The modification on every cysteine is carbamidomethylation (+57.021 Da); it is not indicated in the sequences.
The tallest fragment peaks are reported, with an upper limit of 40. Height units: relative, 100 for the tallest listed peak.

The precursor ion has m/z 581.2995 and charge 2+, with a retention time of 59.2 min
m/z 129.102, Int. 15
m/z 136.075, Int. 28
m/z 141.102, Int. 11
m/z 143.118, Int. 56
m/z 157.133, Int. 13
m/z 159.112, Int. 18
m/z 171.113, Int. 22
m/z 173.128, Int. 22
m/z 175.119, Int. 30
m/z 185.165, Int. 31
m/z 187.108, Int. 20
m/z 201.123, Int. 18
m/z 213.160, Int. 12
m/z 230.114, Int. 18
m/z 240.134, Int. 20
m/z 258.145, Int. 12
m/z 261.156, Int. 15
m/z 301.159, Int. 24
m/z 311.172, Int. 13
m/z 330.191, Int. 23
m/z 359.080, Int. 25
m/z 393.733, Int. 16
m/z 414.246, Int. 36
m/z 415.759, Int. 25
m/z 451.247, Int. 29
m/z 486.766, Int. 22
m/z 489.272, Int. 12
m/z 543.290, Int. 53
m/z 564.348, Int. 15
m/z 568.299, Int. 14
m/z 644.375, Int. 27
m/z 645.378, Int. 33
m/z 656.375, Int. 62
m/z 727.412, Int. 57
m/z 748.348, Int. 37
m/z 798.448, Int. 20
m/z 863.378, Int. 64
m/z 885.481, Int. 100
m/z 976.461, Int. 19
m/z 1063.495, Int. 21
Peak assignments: 175.119 is y1, 201.123 is a2, 258.145 is a3, 136.075 is immonium Y
Rank 1: DLGAAVYPAER
Assignment confidence: toss-up
Neutral mass: 1160.584 Da

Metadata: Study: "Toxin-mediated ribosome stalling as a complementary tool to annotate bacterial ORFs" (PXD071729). The biological source of the sample is Mycobacterium tuberculosis H37Rv. Proteins were subjected to digestion with trypsin. The experiment used Orbitrap Eclipse as its mass spectrometer.